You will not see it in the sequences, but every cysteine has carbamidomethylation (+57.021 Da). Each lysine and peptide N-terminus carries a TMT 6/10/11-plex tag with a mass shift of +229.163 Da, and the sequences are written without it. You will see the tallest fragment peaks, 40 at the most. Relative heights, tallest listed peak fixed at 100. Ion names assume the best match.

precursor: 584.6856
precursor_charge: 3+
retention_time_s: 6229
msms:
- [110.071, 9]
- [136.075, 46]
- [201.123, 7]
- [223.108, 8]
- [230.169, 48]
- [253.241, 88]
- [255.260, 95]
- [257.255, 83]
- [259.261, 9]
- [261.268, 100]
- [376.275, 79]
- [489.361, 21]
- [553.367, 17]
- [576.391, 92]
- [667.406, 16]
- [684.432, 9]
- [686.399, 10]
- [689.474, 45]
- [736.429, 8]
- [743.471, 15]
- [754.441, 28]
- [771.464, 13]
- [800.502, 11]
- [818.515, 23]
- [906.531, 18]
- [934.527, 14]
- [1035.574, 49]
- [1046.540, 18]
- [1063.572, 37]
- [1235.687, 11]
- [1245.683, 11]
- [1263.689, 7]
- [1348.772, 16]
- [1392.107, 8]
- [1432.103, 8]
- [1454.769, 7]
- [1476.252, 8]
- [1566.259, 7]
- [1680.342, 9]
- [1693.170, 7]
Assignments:
ion	m/z
y(3)	576.39
y(1)	376.28
a(7)	1035.57
whole tag	230.17
immonium Y	136.08
y(4)	689.47
b(7)	1063.57
b(5)-NH3	754.44
y(5)	818.52
y(2)	489.36
b(7)-NH3	1046.54
a(6)	906.53
b(3)-NH3	553.37
y(10)-H2O	1348.77
b(4)-NH3	667.41
a(5)	743.47
b(6)	934.53
b(5)	771.46
b(9)-H2O	1245.68
a(9)	1235.69
y(5)-H2O	800.50
b(4)	684.43
int LS	201.12
b(9)	1263.69
First choice: RALNSYELSIK
Estimated probability: 0.99
Runners-up: -
PTMs: only the fixed ones; Calculated mass: 1751.0347 Da; Error: +0.1 ppm; Matched intensity: 58%; Protein: Large ribosomal subunit protein uL29 (MGAL_10B068242, A0A8B6EN17); Residues: 93-103

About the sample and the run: The biological material was derived from Mytilus galloprovincialis. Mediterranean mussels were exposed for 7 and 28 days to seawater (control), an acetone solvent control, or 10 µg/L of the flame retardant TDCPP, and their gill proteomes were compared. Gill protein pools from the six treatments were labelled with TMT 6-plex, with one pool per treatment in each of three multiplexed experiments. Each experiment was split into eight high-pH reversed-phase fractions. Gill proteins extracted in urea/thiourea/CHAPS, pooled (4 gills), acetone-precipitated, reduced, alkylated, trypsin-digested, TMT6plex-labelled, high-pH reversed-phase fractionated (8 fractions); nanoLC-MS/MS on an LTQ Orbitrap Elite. Sample details: run type: fraction series; material: gills; mixed conditions: control, solvent control (acetone) and TDCPP 10 µg/L at 7 and 28 days; extract: high pH reversed-phase peptide fraction; fraction: fraction 6. Protease used: trypsin. Acquisition was done on LTQ Orbitrap Elite.